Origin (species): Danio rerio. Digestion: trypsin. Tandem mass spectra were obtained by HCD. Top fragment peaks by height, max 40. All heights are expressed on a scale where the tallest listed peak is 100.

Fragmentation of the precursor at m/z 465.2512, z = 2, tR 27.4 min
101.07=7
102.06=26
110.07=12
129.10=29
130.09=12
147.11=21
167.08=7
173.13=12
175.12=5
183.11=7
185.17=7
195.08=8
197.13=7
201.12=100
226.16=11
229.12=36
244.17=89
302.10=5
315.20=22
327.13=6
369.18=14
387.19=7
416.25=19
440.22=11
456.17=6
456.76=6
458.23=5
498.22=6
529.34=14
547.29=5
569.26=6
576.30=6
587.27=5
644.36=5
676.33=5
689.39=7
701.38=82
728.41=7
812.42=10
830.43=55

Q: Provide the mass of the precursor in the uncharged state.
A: 928.488 Da, calculated as (m/z − 1.00728) × 2.

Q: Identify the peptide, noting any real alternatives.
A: VEGDITAPK
ID confidence: 99%

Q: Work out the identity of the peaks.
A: y(1) +K = 147.11; y(2) +P = 244.17; y(3) +A = 315.20; y(4) +T = 416.25; y(5) +I = 529.34; y(6) +D = 644.36; y(7) +G = 701.38; y(8) +E = 830.43; b(2) +VE = 229.12; y(1)-H2O = 129.10; y(1)-NH3 = 130.09; y(2)-H2O = 226.16; y(8)-H2O = 812.42; a(2) = 201.12; int EGD = 302.10; int GDIT = 387.19; imm. E = 102.06

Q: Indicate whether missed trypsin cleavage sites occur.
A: It has none.